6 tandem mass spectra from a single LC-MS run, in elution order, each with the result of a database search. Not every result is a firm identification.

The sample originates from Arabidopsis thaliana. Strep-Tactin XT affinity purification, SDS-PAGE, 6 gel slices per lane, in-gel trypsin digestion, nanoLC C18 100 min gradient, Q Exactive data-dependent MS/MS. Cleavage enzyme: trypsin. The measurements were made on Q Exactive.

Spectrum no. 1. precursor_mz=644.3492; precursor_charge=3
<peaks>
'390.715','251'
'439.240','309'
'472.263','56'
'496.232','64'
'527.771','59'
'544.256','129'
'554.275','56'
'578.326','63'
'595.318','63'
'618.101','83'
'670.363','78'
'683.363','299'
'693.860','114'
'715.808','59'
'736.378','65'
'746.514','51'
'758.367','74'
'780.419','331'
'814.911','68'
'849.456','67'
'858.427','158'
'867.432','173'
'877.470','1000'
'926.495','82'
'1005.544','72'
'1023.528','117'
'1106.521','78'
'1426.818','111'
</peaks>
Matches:
1) SVKVQQQQQPPPAWPGR (high, 90%)
Monoisotopic mass: 1930.0173 Da; Error: +4.4 ppm; Bonds covered: 4 of 16; Precursor neutral mass: 1930.026 Da
Fragment matches:
y8: 877.470
y7: 780.419
y8(2+): 439.240
y6: 683.363
y7(2+): 390.715
b8: 926.495
y9: 1005.544

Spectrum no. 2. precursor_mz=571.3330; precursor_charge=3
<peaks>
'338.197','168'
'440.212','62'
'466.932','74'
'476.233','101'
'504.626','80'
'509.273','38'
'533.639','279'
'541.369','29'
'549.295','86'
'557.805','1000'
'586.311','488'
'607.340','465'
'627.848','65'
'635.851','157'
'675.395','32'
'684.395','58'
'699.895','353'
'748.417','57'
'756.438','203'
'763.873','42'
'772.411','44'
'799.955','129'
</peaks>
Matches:
1) ISLK(cam)VPAGVDSGSRLR (very low, 25%)
2) ISLKVPAGVD(cam)SGSRLR (very low, 10%)
3) something else (moderate, 65%)
Positional isomers that this scan does not fully resolve.
Precursor neutral mass: 1710.977 Da
Fragment matches for the leading candidate:
y11(2+): 557.805
y12(2+): 607.340
y13(2+): 699.895
y15(3+): 533.639
y14(2+): 756.438
y6(2+): 338.197
y15(2+): 799.955
y11-NH3(2+): 549.295
y14(3+): 504.626
y13(3+): 466.932
int(PAGVD): 440.212
y7-H2O: 772.411
y10(2+): 509.273
y6: 675.395

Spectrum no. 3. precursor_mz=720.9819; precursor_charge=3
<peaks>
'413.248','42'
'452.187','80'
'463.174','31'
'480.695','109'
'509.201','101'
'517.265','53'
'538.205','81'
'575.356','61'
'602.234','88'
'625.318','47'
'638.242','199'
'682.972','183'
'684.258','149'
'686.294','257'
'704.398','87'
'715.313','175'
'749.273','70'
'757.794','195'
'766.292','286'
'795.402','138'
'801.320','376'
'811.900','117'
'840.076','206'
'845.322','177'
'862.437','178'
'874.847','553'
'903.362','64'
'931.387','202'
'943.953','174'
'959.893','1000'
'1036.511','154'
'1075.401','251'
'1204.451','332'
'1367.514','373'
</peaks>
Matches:
1) NKGLFSFYEDGHQEC(cam)C(cam)R(me) (low, 60%)
2) NKGLFSFYEDGHQE(me)C(cam)C(cam)R (very low, 30%)
Positional isomers that this scan does not fully resolve.
Precursor neutral mass: 2159.924 Da
Fragment matches for the leading candidate:
y15(2+): 959.893
y13(2+): 874.847
y12(2+): 801.320
y10: 1367.514
y9: 1204.451
y5: 766.292
y8: 1075.401
y14(2+): 931.387
y4: 638.242
y11(2+): 757.794
precursor-NH3(3+): 715.313
y10(2+): 684.258
y7(2+): 480.695
y3: 509.201
y8(2+): 538.205
y6(2+): 452.187
y5-NH3: 749.273
y6: 903.362
b4: 413.248

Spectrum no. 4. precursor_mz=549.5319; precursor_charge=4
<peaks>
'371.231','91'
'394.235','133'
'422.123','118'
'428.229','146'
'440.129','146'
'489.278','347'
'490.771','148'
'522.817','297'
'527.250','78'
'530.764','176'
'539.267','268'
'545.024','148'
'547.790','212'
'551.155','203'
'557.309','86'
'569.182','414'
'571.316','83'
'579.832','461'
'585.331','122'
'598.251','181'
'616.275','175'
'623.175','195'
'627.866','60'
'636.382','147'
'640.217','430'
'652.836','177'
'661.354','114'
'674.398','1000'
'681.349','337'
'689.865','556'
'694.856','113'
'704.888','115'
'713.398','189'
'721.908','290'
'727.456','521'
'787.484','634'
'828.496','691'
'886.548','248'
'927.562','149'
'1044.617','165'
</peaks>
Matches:
1) QSAEEAIGNLNGTVIGKNTVR and an aluminium ion in place of three protons (+23.958 Da), position not fixed by the fragments (high, 90%)
Precursor neutral mass: 2194.098 Da
Fragment matches:
y6: 674.398
y7: 787.484
y11(2+): 579.832
b6: 640.217
b5: 569.182
y4: 489.278
y10(2+): 522.817
y14(2+): 721.908
y8: 886.548
y14-NH3(2+): 713.398
y10: 1044.617
precursor-H2O(4+): 545.024
y12(2+): 636.382
b4: 440.129
y7(2+): 394.235
b4-H2O: 422.123
int(GTVI): 371.231
y11-NH3(2+): 571.316
y12-NH3(2+): 627.866

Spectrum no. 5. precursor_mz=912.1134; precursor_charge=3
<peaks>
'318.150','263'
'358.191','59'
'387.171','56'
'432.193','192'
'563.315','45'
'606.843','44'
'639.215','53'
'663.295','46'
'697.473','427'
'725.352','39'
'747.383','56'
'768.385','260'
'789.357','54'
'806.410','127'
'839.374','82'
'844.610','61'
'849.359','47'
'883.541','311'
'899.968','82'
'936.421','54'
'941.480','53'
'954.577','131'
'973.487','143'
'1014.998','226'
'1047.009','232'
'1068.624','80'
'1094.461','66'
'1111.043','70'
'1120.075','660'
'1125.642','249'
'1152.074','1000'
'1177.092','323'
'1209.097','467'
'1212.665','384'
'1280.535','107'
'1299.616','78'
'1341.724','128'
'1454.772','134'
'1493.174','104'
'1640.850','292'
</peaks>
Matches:
1) M(ox)GINPIMM(diox)SAGELESGNAGEPAKLIR (low, 50%)
2) M(ox)GINPIM(diox)MSAGELESGNAGEPAKLIR (low, 40%)
Positional isomers that this scan does not fully resolve.
Precursor neutral mass: 2733.318 Da
Fragment matches for the leading candidate:
y22(2+): 1152.074
y23(2+): 1209.097
y6: 697.473
y12: 1212.665
y8: 883.541
y16: 1640.850
b3: 318.150
y11: 1125.642
y20(2+): 1047.009
b4: 432.193
y9: 954.577
y13: 1341.724
b12: 1280.535
y18(2+): 899.968
y10: 1068.624
b10: 1094.461
y11(2+): 563.315
y12(2+): 606.843

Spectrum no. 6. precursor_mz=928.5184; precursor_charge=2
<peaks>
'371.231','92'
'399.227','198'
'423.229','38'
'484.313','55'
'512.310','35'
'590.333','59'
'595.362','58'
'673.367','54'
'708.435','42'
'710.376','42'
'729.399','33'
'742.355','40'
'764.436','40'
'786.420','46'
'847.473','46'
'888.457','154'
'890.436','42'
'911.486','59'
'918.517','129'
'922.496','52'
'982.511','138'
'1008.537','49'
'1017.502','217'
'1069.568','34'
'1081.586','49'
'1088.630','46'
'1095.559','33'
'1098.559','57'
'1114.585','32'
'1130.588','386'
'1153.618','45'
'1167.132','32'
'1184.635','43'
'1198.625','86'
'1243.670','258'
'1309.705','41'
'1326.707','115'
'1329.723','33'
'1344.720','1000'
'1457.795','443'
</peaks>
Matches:
1) N(deam)GLLITLLETNHLFEK (high, 90%)
Monoisotopic mass: 1855.0091 Da; Error: +7.1 ppm; Bonds covered: 8 of 15; Precursor neutral mass: 1855.022 Da
Fragment matches:
y11: 1344.720
y12: 1457.795
y9: 1130.588
y10: 1243.670
y8: 1017.502
b4: 399.227
y7: 888.457
y11-H2O: 1326.707
a4: 371.231
a5: 484.313
y5: 673.367
b7-H2O: 708.435
y3: 423.229
b5: 512.310
y12(2+): 729.399